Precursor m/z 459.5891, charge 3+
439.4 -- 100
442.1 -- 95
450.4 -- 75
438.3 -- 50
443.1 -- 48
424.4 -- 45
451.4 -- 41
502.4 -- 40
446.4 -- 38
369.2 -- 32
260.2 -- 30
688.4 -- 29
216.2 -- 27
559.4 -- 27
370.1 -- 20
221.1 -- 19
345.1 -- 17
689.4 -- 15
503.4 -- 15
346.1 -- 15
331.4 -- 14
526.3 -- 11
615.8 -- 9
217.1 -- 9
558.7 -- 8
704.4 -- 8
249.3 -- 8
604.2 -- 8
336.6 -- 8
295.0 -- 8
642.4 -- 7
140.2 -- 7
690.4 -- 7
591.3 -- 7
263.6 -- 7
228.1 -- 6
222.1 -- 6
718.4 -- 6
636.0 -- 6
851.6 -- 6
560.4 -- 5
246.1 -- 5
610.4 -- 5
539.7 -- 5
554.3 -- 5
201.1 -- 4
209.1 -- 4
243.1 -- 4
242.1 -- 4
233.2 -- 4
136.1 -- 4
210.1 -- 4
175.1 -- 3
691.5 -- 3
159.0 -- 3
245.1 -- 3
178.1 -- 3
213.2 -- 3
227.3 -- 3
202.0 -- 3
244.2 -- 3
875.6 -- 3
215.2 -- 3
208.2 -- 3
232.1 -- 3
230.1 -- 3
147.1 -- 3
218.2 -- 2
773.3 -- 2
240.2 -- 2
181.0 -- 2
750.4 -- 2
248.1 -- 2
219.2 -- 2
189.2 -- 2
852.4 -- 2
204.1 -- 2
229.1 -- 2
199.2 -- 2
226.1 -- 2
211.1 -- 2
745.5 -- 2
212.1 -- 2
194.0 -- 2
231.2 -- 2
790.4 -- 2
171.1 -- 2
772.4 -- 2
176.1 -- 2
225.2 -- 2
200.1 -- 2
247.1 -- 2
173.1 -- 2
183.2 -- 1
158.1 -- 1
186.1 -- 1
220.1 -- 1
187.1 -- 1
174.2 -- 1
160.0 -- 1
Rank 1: LRQQYE(cam)IELK, 85%
PTMs: carbamidomethylation on E6
Molecular formula: C61H101N17O19
Precursor mass error: -0.4 ppm
Explained intensity: 22%
Bond coverage: 6 of 9
Taxon: Saccharomyces cerevisiae
Assigned peaks:
mz,ion
438.3,b6^2
502.4,y4
260.2,y2
688.4,y5
559.4,b8^2
345.1,b5^2 or y5^2
503.4,y4+i
526.3,b4
615.8,b9^2
554.3,y8^2
136.1,imm Y
875.6,b6
147.1,y1

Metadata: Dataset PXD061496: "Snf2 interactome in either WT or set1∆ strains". The sample derives from Saccharomyces cerevisiae. Sample conditions: material: Snf2-GFP affinity purification; extract: GFP nanobody pull-down, in-gel trypsin digest. Proteins were cut into peptides with trypsin. Instrument for these spectra: Orbitrap Fusion. Fragment masses are of low resolution, good to about 0.5 m/z.